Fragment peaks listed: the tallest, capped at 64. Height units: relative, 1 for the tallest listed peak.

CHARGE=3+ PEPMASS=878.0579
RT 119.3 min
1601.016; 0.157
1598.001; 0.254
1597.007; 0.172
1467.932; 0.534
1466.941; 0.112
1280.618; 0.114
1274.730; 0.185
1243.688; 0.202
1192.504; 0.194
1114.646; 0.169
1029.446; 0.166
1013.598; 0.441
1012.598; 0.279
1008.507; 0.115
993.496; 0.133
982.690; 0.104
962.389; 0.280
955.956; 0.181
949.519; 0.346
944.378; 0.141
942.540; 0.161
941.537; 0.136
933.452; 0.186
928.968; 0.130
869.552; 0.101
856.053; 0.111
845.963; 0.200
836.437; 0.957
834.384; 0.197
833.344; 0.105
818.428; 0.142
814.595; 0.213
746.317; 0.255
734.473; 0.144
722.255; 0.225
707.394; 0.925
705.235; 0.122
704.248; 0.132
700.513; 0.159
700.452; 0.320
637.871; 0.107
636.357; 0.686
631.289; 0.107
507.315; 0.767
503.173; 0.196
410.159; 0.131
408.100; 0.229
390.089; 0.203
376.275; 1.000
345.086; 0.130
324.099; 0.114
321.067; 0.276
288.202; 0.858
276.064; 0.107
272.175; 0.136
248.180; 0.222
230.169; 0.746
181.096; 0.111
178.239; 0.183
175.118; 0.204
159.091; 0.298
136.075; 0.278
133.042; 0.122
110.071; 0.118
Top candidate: C(cam)C(cam)SINSPPLYC(cam)DSEIEAEMK(tmt) (confidence 99%)
Modifications: carbamidomethylation on C1, carbamidomethylation on C2, carbamidomethylation on C11 and a TMT 6/10/11-plex tag on K20 | Formula: C106[13C]4H175N26[15N]O39S4 | Calculated mass: 2631.1528 Da | Precursor error: -0.3 ppm | Explained intensity: 52% | Bond coverage: 12 of 19 | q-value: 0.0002 | Neutral mass: 2631.152 Da
Assignments: 376.275: y1, 507.315: y2, 636.357: y3, 707.394: y4, 836.437: y5, 949.519: y6, 1280.618: y9, 955.956: y14(2+), 321.067: b2, 408.100: b3, 722.255: b6, 1029.446: b9, 1192.504: b10, 818.428: y5-18, 390.089: b3-18, 503.173: b4-18, 704.248: b6-18, 705.235: b6-17, 133.042: a1, 276.064: int. C(cam)D, 324.099: int. YC(cam), 631.289: int. PPLYC(cam), 746.317: int. PPLYC(cam)D, 136.075: imm(Y), 230.169: tag ion

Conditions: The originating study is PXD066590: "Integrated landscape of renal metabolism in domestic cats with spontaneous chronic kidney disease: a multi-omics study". Organism of origin: Felis catus. Sample details: material: kidney cortex. The sample was digested using trypsin. The spectra were recorded on Orbitrap Fusion Lumos.